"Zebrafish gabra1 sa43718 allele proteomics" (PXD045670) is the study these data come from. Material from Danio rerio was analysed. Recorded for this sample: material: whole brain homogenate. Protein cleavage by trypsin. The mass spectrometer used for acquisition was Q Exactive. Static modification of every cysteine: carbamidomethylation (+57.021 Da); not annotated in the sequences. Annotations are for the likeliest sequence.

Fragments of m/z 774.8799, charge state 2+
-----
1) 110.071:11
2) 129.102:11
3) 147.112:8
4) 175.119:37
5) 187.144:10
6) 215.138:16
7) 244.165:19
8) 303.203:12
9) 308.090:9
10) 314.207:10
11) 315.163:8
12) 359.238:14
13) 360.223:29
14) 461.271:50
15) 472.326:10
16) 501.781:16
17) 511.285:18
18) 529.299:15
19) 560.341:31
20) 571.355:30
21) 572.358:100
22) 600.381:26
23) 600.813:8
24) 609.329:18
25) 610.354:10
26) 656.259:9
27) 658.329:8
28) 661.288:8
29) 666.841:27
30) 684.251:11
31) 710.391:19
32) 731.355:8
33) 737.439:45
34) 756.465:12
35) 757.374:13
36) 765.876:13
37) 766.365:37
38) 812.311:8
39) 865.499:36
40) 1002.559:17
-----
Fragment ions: 175.119 [y1], 359.238 [y3], 472.326 [y4], 600.381 [y5], 737.439 [y6], 865.499 [y7], 1002.559 [y8], 501.781 [y8²⁺], 609.329 [y10²⁺], 666.841 [y11²⁺], 684.251 [b6], 812.311 [b7], 600.813 [y10-NH3²⁺], 658.329 [y11-NH3²⁺], 656.259 [a6], 765.876 [prec-H2O²⁺], 766.365 [prec-NH3²⁺], 110.071 [immonium H]
Best match: TDDTNHQHQLALR
Assignment confidence: 0.99
Could also be: none in contention
Mods: none
Formula: C63H101N23O23
Theoretical neutral mass: 1547.7441 Da
Matched intensity: 44%
From protein: Nucleoplasmin (npm2b, B2CQD3)
Position in protein: 27-39
Measured neutral mass: 1547.745 Da